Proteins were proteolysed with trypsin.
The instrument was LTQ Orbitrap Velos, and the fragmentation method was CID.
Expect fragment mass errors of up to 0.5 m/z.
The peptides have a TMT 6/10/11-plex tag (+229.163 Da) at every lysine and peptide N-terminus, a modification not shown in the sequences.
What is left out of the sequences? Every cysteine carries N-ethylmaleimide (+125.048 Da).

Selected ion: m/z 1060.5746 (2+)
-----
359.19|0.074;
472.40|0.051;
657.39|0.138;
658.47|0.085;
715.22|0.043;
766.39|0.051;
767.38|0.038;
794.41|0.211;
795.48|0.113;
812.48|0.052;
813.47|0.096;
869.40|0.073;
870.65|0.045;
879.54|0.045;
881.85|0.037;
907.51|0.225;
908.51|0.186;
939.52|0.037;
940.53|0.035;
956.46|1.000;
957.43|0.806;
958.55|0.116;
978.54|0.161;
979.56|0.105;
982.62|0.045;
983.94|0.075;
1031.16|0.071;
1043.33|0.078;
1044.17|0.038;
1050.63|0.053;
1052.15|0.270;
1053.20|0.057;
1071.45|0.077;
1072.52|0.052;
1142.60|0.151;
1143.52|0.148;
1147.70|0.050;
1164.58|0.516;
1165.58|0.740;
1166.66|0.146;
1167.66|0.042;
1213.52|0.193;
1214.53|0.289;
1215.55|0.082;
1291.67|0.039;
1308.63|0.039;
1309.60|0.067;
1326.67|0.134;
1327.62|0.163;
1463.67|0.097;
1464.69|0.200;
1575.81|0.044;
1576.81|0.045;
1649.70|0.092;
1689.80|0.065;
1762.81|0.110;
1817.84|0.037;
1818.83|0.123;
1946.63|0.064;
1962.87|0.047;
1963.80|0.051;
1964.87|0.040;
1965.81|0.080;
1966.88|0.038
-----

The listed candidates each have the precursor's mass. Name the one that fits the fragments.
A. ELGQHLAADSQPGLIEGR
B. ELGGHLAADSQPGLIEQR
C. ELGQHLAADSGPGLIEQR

(C)

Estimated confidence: confident
Peaks accounted for:
956.46 → y9
1164.58 → b9
907.51 → b6
794.41 → b5
1213.52 → y12
978.54 → b7
1142.60 → y11
657.39 → b4
1326.67 → y13
795.48 → b5 M+1
979.56 → b7 M+1
1463.67 → y14
1071.45 → y10
359.19 → b1
869.40 → y8
1309.60 → y13-NH3
812.48 → y7
1072.52 → y10 M+1
766.39 → a5
472.40 → b2
1147.70 → b9-NH3
1576.81 → b14 M+1
879.54 → a6
1575.81 → b14
1291.67 → b11-NH3
939.52 → y9-NH3
1817.84 → b16